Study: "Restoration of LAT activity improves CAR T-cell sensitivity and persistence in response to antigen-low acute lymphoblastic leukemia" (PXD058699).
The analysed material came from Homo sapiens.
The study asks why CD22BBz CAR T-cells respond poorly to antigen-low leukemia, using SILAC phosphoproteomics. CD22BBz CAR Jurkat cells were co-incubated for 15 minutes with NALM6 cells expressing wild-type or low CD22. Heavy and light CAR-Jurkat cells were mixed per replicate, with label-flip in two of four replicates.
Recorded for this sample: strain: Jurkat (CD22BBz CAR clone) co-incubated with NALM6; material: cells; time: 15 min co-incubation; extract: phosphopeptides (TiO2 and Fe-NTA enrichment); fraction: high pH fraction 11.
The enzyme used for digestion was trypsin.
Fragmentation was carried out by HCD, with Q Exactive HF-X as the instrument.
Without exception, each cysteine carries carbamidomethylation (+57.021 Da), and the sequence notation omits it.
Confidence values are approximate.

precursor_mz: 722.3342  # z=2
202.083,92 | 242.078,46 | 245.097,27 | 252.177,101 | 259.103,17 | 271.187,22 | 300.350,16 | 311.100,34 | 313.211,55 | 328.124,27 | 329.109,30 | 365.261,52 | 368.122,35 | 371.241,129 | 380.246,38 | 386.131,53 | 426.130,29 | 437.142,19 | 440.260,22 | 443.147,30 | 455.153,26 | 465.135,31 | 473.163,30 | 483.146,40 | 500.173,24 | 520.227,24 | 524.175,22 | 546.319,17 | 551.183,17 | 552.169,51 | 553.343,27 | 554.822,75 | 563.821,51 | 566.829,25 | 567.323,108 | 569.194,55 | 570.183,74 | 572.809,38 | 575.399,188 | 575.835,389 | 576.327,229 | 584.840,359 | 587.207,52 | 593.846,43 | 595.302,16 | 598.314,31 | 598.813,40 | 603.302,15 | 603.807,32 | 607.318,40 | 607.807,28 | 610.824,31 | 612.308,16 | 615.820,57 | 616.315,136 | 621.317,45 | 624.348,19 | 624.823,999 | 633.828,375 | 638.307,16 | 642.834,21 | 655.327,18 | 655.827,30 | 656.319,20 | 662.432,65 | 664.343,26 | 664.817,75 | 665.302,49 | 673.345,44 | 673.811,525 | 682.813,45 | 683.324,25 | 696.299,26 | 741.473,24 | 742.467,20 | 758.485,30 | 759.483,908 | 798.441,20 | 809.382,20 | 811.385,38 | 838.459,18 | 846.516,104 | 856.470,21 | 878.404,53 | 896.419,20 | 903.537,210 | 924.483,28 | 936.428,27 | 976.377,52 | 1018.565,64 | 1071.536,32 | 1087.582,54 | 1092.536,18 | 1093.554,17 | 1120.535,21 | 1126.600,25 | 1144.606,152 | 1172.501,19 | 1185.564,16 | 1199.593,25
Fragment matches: y2 +AR[+6.0201] 252.177, y3 +L 365.261, y5 +PL 575.399, y6 +S 662.432, y7 +P 759.483, y7(2+) 380.246, y8 +S 846.516, y9 +G 903.537, y10 +D 1018.565, y11 +S[+79.9663] 1185.564, b2 +NS 202.083, b3 +G 259.103, y7-H2O 741.473, y7-H2O(2+) 371.241, y11-H3PO4 1087.582, y12-H3PO4 1144.606, y12-H3PO4(2+) 572.809, b3-NH3 242.078, b4-H3PO4 328.124, b6-H3PO4 500.173, b7-H3PO4 587.207, prec-H3PO4(2+) 673.345
Peptide call: NSGS[+79.9663]DGSPSPLLAR[+6.0201]
Reliability: 99%
Modified residues: phosphorylation on S4 and a heavy SILAC label on R14 | Bonds covered: 10 of 13 | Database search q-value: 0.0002 | Order not fixed by the main ion series: N1-S2, P10-L11, A13-R14